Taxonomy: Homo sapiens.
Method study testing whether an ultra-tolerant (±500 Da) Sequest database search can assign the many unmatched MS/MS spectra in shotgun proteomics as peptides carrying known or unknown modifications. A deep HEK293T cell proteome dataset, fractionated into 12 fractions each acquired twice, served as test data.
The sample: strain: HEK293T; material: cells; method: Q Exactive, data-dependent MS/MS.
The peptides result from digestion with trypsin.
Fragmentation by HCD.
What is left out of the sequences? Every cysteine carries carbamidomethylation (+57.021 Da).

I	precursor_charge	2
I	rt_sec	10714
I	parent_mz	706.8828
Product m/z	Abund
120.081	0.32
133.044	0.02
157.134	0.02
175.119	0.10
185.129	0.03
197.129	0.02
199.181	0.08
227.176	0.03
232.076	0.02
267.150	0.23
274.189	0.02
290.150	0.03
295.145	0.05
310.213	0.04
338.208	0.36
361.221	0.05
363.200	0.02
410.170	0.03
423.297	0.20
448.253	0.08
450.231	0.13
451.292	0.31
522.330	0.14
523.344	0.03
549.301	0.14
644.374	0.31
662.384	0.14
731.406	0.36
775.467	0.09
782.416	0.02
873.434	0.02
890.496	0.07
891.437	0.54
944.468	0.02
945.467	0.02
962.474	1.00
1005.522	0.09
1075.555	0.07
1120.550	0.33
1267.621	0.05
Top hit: [Gln->pyro-Glu]-QILIACSPVSSVR
How sure: secure
Mods: cyclisation to pyroglutamate on the N-terminus
Theoretical neutral mass: 1411.7493 Da
Explained intensity: 69%
Source protein: Deoxynucleotidyltransferase terminal-interacting protein 2 (DNTTIP2, Q5QJE6)
Peak labels: y1 175.12, y2 274.19, y3 361.22, y4 448.25, y6 644.37, y7 731.41, y8 891.44, y9 962.47, y10 1075.56, b3 338.21, b4 451.29, b5 522.33, y8-H2O 873.43, y9-H2O 944.47, a2 197.13, a3 310.21, a4 423.30, int IA-CO 157.13, int IA 185.13, int IL-CO 199.18, int IL 227.18, int AC 232.08, Imm-C(cam) 133.04, y9-H2O isotope 945.47
Apparently also in the isolation window: FFDDDLLVSTSR (2+), giving b2 295.15, y3 363.20, b3 410.17, y4 450.23, y5 549.30, y6 662.38, y7 775.47, y8 890.50, y9 1005.52, y10 1120.55, y11 1267.62